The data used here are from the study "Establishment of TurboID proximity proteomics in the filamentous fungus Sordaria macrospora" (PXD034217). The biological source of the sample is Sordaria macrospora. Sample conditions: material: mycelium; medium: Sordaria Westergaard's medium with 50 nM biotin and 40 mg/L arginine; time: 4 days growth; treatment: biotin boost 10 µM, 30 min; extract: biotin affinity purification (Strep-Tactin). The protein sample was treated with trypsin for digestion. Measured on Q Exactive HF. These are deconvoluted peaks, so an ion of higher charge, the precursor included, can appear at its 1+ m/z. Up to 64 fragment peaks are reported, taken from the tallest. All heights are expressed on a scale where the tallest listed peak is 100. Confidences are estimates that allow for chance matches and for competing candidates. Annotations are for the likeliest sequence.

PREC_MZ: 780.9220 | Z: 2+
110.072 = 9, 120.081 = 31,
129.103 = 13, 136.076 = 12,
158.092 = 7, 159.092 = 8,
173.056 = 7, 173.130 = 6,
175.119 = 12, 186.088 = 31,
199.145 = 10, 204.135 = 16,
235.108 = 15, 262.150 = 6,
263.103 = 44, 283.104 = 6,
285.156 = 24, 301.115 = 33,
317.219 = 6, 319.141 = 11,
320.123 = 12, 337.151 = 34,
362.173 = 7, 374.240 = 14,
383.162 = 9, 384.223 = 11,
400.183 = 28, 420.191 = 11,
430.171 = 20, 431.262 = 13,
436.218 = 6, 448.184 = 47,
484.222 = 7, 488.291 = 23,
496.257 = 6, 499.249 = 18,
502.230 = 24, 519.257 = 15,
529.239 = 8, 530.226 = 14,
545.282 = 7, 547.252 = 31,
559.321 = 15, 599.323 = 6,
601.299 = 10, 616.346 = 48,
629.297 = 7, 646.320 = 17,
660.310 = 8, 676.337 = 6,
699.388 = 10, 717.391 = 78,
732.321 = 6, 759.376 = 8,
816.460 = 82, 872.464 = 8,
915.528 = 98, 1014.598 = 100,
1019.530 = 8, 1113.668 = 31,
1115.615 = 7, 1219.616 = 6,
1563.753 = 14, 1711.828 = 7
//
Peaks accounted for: 204.135 y2, 317.219 y3, 374.240 y4, 431.262 y5, 559.321 y7, 616.346 y8, 717.391 y9, 816.460 y10, 915.528 y11, 1014.598 y12, 1113.668 y13, 263.103 b2, 320.123 b3, 448.184 b4, 547.252 b5, 646.320 b6, 129.103 y1-H2O, 430.171 b4-H2O, 529.239 b5-H2O, 530.226 b5-NH3, 629.297 b6-NH3, 235.108 a2, 420.191 a4, 519.257 a5, 158.092 internal-GQ-CO, 173.056 internal-DG, 186.088 internal-GQ, 199.145 internal-VV, 285.156 internal-GQV, 301.115 internal-DGQ, 384.223 internal-GQVV, 400.183 internal-DGQV, 120.081 imm(F)
First choice: FDGQVVVVTGAGGGLGK
ID confidence: confident, 99%
Calculated monoisotopic mass: 1559.8308 Da
Error: -0.8 ppm
Explained intensity: 75%
Cleavages seen: 13 of 16
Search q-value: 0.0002
From protein: Peroxisomal hydratase-dehydrogenase-epimerase (SMACR_09269, A0A8S8ZHD1)
Observed mass: 1559.829 Da